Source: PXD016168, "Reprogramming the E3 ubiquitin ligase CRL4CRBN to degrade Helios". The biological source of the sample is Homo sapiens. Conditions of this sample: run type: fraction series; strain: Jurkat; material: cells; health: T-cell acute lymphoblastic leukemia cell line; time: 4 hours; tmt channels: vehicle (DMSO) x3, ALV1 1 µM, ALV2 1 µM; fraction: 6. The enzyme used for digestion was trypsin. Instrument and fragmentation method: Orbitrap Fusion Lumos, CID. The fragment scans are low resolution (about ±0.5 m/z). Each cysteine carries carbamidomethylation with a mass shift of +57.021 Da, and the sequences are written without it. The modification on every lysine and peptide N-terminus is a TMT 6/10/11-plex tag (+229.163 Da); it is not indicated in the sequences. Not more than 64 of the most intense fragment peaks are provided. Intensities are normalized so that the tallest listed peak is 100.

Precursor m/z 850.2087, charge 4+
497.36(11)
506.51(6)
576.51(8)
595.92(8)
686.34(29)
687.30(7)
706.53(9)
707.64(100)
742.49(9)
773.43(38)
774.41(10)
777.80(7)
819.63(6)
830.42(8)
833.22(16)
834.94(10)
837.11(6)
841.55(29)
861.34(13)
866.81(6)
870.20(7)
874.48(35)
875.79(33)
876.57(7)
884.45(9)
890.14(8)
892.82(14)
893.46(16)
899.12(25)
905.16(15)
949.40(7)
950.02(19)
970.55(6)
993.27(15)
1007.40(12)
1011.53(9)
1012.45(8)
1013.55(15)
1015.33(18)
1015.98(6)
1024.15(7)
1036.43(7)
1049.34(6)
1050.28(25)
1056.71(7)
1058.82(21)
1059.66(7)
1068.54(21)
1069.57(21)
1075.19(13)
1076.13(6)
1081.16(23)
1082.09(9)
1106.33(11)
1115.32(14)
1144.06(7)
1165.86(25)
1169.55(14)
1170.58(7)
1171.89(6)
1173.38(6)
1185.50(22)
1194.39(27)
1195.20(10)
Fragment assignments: {"y6": 686.34, "y6+i": 687.30, "b8(2+)": 707.64, "b4": 742.49, "y7": 773.43, "y7+i": 774.41, "y8": 874.48, "b19(3+)": 875.79, "b20(3+)": 905.16, "y18(2+)": 993.27, "y9": 1011.53, "b23(3+)": 1013.55, "b13(2+)": 1015.33, "b7": 1056.71, "b14(2+)": 1058.82, "y10": 1068.54, "b15-H2O(2+)": 1106.33, "b15(2+)": 1115.32, "b16(2+)": 1165.86, "y11": 1169.55, "y11+i": 1170.58, "b17(2+)": 1194.39}
Peptide: VNLWSINKPNCIMSLTGHTSPVESVR [99%]
Modifications: only the fixed ones
Theoretical neutral mass: 3396.8052 Da
Explained intensity: 51%
Cleavages seen: 12 of 25
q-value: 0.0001
Protein: Katanin p80 WD40 repeat-containing subunit B1 (KATNB1, Q9BVA0)
Position in protein: 45-70
Residues the ladder does not order: V1-W4, S5-N7, P9-M13, P21-E23, S24-R26